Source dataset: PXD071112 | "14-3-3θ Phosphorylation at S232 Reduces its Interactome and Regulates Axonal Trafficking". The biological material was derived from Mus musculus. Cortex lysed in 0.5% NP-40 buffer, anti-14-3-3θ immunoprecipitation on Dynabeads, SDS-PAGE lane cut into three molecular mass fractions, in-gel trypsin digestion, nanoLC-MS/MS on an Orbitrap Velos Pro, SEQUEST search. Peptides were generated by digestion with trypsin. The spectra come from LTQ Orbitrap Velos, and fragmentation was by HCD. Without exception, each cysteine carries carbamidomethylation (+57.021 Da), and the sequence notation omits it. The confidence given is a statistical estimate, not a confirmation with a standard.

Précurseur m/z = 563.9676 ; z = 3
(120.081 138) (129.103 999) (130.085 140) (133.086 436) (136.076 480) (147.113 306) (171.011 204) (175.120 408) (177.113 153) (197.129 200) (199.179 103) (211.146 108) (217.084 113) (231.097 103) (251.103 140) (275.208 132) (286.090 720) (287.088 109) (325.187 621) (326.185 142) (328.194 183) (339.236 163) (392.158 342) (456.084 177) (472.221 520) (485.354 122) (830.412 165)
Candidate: [Delta:H(2)C(2)]-LGQM[Oxidation]IVDYENPLKK
Confidence: uncertain
Neutral mass: 1688.881 Da
Fragment ions: 129.103 = y1-H2O, 130.085 = y1-NH3, 136.076 = immonium Y, 147.113 = y1, 197.129 = b2, 275.208 = y2, 325.187 = b3, 472.221 = b4